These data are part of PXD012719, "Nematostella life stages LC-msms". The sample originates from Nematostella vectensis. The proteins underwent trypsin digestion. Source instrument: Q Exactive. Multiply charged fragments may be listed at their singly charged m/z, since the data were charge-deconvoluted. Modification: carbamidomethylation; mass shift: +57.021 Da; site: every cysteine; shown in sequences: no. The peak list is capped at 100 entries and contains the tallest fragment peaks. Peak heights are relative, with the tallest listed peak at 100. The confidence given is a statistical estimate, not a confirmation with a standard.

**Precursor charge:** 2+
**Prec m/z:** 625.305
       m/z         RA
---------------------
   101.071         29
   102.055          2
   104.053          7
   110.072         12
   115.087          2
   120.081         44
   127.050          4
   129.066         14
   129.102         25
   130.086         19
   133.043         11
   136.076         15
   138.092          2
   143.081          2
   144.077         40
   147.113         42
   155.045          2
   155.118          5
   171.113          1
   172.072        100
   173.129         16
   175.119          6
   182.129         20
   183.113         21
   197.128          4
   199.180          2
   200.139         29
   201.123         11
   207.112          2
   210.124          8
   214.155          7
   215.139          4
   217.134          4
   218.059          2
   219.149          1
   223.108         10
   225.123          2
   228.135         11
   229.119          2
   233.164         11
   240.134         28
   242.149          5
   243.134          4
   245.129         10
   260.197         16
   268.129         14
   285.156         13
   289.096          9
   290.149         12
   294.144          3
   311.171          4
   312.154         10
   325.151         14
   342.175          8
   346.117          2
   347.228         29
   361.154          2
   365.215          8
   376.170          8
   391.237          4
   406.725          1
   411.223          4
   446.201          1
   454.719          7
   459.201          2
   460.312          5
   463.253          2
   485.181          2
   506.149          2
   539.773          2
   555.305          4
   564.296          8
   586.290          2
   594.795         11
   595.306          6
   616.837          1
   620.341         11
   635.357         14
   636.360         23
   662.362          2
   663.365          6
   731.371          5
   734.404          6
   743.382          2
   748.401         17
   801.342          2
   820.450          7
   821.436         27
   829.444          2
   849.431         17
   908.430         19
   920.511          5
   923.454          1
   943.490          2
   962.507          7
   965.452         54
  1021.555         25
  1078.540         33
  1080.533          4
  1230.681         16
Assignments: 101.07: imm(Q); 129.10: y1-H2O+; 130.09: y1-NH3+; 133.04: imm(C(cam)); 144.08: a1+; 147.11: y1+; 171.11: internal LG; 172.07: b1+; 173.13: internal LS-CO; 183.11: internal LS-H2O; 201.12: internal LS; 218.06: internal GC; 260.20: y2+; 268.13: b2-NH3+; 285.16: b2+; 289.10: internal CQ; 325.15: b3-NH3+; 342.18: b3+; 346.12: internal GCQ; 347.23: y3+; 361.15: internal CLS; 446.20: y7-NH3++; 454.72: y7++; 459.20: internal LGCQ; 460.31: y4+; 485.18: b4-NH3+; 506.15: internal GCQC; 539.77: y9++; 620.34: y5+; 731.37: y6-NH3+; 748.40: y6+; 908.43: y7+; 965.45: y8+; 1078.54: y9+
Putative peptide: [+43.0058]-QLGCQCLSIK, 0.75 / something else, 0.25
Precursor neutral mass: 1248.595 Da